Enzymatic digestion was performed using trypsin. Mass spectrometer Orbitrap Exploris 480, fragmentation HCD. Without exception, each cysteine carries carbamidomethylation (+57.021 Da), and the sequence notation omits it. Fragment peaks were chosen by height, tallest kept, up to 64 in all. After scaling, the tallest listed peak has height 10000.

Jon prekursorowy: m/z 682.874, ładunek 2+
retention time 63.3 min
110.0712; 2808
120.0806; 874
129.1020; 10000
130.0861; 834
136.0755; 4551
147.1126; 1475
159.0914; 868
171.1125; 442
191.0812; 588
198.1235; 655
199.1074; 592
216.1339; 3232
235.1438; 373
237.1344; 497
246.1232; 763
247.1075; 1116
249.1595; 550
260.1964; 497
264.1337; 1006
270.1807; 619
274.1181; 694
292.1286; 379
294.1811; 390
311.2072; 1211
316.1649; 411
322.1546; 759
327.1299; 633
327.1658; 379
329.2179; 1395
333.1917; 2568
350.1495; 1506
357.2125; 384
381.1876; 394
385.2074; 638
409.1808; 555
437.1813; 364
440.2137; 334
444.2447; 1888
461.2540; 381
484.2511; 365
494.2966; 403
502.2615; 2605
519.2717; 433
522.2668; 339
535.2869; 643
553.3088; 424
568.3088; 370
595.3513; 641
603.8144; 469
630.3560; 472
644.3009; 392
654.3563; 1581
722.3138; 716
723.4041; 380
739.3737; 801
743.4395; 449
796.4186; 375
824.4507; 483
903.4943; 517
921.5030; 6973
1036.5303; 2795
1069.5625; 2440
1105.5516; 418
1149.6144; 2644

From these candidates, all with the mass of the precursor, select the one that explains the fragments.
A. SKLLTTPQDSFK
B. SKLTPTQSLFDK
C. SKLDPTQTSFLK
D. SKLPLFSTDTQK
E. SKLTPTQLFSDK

The peptide is SKLDPTQTSFLK (C).

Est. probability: 0.99
Assigned peaks: 147.1126 = y1 | 260.1964 = y2 | 494.2966 = y4 | 723.4041 = y6 | 824.4507 = y7 | 921.5030 = y8 | 461.2540 = y8++ | 1036.5303 = y9 | 1149.6144 = y10 | 216.1339 = b2 | 329.2179 = b3 | 444.2447 = b4 | 1105.5516 = b10 | 129.1020 = y1-H2O | 130.0861 = y1-NH3 | 903.4943 = y8-H2O | 630.3560 = y11-H2O++ | 198.1235 = b2-H2O | 199.1074 = b2-NH3 | 311.2072 = b3-H2O | 327.1658 = internal PTQ | 357.2125 = internal KLD | 120.0806 = imm. F